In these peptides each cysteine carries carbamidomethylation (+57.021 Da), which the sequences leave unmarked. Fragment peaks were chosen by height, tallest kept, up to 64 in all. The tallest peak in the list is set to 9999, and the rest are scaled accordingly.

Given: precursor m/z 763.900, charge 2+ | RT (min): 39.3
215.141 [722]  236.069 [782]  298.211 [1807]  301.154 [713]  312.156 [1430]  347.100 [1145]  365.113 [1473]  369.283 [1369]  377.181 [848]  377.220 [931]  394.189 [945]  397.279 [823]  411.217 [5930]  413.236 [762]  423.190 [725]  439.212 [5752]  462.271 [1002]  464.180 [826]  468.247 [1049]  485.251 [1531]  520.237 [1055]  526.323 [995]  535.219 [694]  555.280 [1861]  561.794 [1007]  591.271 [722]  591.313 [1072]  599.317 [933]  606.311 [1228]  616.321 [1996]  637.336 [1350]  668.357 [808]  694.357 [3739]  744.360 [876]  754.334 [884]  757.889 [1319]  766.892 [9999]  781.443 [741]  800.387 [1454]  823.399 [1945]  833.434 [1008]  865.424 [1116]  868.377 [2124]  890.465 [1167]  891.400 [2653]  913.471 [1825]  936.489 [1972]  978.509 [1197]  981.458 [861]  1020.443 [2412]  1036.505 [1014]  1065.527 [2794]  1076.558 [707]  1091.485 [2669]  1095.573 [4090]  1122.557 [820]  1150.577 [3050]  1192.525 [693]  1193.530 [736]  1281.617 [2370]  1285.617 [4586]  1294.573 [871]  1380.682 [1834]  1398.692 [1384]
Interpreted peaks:
377.220  y3
637.336  y5
694.357  y6
823.399  y7
936.489  y8
1065.527  y9
1285.617  y11
1398.692  y12
462.271  b4
591.313  b5
833.434  b7
890.465  b8
1150.577  b10
1281.617  b11
1380.682  b12
485.251  b9-H2O++
Top hit: KLGYELEGPYMVK, probability 0.99
Elemental formula: C71H111N15O20S
Cleavages seen: 10 of 12
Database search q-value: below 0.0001
Stretches of unproven order: G3-Y4, P9-Y10
Likely interfering peptide: ELSESLNSFSDNGK, 2+, precursor 763.85. Ions: y5 520.237, y7 754.334, y8 868.377, y9 981.458

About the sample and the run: Taxonomy: Arabidopsis thaliana. Conditions of this sample: extract: IgG bead affinity purification, in-gel tryptic digest. Proteolysis was carried out with trypsin. The experiment used maXis as its mass spectrometer.